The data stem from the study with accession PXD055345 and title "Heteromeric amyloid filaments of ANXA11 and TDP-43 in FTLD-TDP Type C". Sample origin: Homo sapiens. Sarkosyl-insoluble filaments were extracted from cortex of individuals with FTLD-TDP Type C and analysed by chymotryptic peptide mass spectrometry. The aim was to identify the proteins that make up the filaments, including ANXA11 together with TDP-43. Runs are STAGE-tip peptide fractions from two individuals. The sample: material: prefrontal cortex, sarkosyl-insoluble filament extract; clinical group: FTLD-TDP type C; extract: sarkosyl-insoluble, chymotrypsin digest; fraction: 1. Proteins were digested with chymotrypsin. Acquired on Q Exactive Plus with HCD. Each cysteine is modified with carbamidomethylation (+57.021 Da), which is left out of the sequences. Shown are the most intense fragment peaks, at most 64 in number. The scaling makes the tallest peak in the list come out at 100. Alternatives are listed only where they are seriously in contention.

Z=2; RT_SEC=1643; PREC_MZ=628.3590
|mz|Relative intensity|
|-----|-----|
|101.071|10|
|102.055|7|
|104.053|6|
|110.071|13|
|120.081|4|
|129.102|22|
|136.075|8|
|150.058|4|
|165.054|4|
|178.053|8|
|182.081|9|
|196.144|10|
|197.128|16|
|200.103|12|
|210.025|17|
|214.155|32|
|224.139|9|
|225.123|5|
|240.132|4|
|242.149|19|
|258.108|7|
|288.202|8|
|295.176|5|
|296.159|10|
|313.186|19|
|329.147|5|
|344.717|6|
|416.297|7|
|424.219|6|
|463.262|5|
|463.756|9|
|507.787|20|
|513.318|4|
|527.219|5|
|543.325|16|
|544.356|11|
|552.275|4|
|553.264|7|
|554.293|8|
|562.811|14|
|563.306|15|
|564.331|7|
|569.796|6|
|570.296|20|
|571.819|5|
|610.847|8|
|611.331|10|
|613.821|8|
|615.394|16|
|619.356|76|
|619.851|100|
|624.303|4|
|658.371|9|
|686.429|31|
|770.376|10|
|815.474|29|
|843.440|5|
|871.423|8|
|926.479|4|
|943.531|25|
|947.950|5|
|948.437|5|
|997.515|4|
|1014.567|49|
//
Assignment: QLAQEAAQKRL
Confidence: 0.99
Modified residues: none; Calculated monoisotopic mass: 1254.7044 Da; Mass error: -0.8 ppm; Bond coverage: 10 of 10; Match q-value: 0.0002; Protein: Plectin (PLEC, Q15149); Neutral mass: 1254.703 Da; Order not fixed by the main ion series: none
Peak annotations: 101.071 -> a1; 102.055 -> imm E; 200.103 -> internal AQ; 214.155 -> a2; 224.139 -> b2-H2O; 225.123 -> b2-NH3; 242.149 -> b2; 258.108 -> internal QE; 288.202 -> y2; 295.176 -> b3-H2O; 296.159 -> b3-NH3; 313.186 -> b3; 329.147 -> internal AQE; 416.297 -> y3; 424.219 -> b4-NH3; 463.262 -> y8-H2O++; 463.756 -> y8-NH3++; 507.787 -> y9++; 544.356 -> y4; 552.275 -> b5-H2O; 553.264 -> b5-NH3; 554.293 -> b10-NH3++; 562.811 -> b10++; 564.331 -> y10++; 615.394 -> y5; 619.356 -> prec-H2O++; 619.851 -> prec-NH3++; 624.303 -> b6-NH3; 686.429 -> y6; 815.474 -> y7; 943.531 -> y8; 1014.567 -> y9